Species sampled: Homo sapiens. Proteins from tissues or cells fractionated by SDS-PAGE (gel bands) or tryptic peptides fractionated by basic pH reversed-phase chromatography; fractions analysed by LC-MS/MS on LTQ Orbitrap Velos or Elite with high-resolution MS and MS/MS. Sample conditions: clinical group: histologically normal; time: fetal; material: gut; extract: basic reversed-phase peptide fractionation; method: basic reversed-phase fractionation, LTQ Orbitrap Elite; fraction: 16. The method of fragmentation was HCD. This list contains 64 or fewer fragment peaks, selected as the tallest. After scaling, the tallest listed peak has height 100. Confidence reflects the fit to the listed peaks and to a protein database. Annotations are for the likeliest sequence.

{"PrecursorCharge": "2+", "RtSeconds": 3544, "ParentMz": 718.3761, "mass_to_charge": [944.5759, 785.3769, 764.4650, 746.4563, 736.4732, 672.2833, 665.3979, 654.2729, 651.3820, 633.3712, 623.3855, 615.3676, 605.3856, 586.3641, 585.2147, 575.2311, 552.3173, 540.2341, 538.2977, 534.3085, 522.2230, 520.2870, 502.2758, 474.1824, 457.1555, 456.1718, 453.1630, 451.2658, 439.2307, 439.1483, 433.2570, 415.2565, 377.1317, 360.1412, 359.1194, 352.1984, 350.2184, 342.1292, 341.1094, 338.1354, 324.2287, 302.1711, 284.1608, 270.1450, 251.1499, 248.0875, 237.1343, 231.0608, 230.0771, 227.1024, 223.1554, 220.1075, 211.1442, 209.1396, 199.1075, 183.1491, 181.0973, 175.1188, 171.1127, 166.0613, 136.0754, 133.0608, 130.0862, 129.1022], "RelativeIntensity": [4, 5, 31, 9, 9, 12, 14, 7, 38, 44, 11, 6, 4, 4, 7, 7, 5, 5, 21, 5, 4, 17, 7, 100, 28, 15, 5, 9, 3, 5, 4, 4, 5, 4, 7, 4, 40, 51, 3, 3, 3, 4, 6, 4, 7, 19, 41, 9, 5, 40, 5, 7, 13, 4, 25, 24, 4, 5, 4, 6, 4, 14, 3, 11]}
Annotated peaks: 133.0608 -> y1 | 248.0875 -> y2 | 377.1317 -> y3 | 474.1824 -> y4 | 575.2311 -> y5 | 672.2833 -> y6 | 237.1343 -> b2 | 350.2184 -> b3 | 451.2658 -> b4 | 538.2977 -> b5 | 651.3820 -> b6 | 764.4650 -> b7 | 230.0771 -> y2-H2O | 231.0608 -> y2-NH3 | 359.1194 -> y3-H2O | 456.1718 -> y4-H2O | 457.1555 -> y4-NH3 | 654.2729 -> y6-H2O | 433.2570 -> b4-H2O | 520.2870 -> b5-H2O | 633.3712 -> b6-H2O | 746.4563 -> b7-H2O | 209.1396 -> a2 | 623.3855 -> a6 | 736.4732 -> a7 | 171.1127 -> internal-PT-CO | 181.0973 -> internal-PT-H2O | 183.1491 -> internal-LP-CO | 199.1075 -> internal-PT | 211.1442 -> internal-LP | 223.1554 -> internal-HI-CO | 227.1024 -> internal-PE | 251.1499 -> internal-HI | 284.1608 -> internal-ITS-H2O | 302.1711 -> internal-ITS | 324.2287 -> internal-LLP | 342.1292 -> internal-PED | 352.1984 -> internal-HIT | 415.2565 -> internal-ITSL | 439.2307 -> internal-HITS
Proposed peptide: VHITSLLPTPEDN
Conf.: 0.99
PTMs: none | Monoisotopic mass: 1434.7355 Da | Bond coverage: 11 of 12 | Protein match: Glycodelin (PAEP, P09466) | Protein positions: 59-71 | Neutral mass: 1434.738 Da